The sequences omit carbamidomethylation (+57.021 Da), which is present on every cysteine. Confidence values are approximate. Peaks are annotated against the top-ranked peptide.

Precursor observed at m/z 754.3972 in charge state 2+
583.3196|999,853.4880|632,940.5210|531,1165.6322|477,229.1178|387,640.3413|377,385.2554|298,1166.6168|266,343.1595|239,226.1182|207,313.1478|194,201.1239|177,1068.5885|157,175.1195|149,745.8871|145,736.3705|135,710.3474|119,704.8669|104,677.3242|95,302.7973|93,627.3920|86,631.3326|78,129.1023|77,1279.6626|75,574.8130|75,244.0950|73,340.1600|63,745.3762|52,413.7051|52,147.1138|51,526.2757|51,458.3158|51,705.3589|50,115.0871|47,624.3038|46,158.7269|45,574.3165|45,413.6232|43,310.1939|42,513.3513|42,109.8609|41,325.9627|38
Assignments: y10^2 583.3196, y7 853.4880, y8 940.5210, y10 1165.6322, b2 229.1178, y11^2 640.3413, y3 385.2554, b3 343.1595, internal PQ 226.1182, internal PQS 313.1478, a2 201.1239, y9 1068.5885, y1 175.1195, precursor-NH3^2 745.8871, y12^2 704.8669, y5 627.3920, y11-H2O^2 631.3326, y11 1279.6626, y10-NH3^2 574.8130, internal EN 244.0950, internal NPQ 340.1600, y9-NH3^2 526.2757, y10-H2O^2 574.3165, y4 513.3513
Candidate sequences: {"VENPQSPENKPLR": "99%"}
Elemental formula: C64H106N20O22
Calculated monoisotopic mass: 1506.7791 Da
Precursor mass error: +0.5 ppm
Bond coverage: 10 of 12
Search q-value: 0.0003
Species: Mus musculus
Precursor neutral mass: 1506.780 Da
Order not shown by the fragments: P7-E8, P11-L12

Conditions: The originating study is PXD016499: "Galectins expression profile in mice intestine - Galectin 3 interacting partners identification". Organism(s): Mus musculus. The sample: strain: C57BL/6; material: jejunum enterocytes. Digest: trypsin. Fragmentation was carried out by HCD.